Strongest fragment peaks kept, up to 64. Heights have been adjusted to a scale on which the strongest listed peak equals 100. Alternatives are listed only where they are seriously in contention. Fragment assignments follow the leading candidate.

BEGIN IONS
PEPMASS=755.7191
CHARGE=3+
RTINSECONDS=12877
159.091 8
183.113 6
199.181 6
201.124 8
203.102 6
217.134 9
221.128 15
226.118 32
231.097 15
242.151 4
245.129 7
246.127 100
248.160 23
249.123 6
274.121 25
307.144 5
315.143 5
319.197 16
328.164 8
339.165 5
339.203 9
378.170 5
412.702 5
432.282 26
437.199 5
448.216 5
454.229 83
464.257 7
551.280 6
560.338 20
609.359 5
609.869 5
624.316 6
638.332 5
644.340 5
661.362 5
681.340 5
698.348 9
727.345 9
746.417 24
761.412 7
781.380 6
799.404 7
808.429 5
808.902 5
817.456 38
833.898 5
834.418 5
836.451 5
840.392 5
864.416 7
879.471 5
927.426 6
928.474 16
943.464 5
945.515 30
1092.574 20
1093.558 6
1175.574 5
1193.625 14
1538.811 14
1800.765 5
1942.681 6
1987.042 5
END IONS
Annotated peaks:
* 248.160 = y2 +TK
* 319.197 = y3 +A
* 432.282 = y4 +L
* 560.338 = y5 +Q
* 746.417 = y6 +W
* 817.456 = y7 +A
* 945.515 = y8 +Q
* 1092.574 = y9 +F
* 1193.625 = y10 +T
* 1538.811 = y13 +PFT
* 274.121 = b2 +C(cam)I
* 727.345 = b6
* 928.474 = y8-NH3
* 464.257 = y8-H2O^2
* 246.127 = a2
* 203.102 = internal-TT
* 217.134 = internal-PF-CO
* 221.128 = internal-FT-CO
* 226.118 = internal-PQ
* 242.151 = internal-QL
* 245.129 = internal-PF
* 249.123 = internal-FT
* 315.143 = internal-WQ
* 339.203 = internal-IPQ
* 448.216 = internal-TFQA
* 454.229 = internal-PQLD
* 551.280 = internal-PQLDP
* 698.348 = internal-PQLDPF
* 159.091 = Imm-W
Top candidate: C(cam)IPQLDPFTTFQAWQLATK [0.99]
Modifications: carbamidomethylation on C1
Error: +2.4 ppm
Explained intensity: 74%
Protein match: Zinc finger protein 217 (ZNF217, O75362)
Position in protein: 286-304
Observed mass: 2264.135 Da

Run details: The analysed material came from Homo sapiens. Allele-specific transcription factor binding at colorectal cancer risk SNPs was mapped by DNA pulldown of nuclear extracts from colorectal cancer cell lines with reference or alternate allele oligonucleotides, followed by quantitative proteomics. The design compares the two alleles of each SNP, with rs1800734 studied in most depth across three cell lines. Conditions of this sample: strain: LoVo. Proteolytic enzyme: trypsin. Spectra were acquired by HCD fragmentation.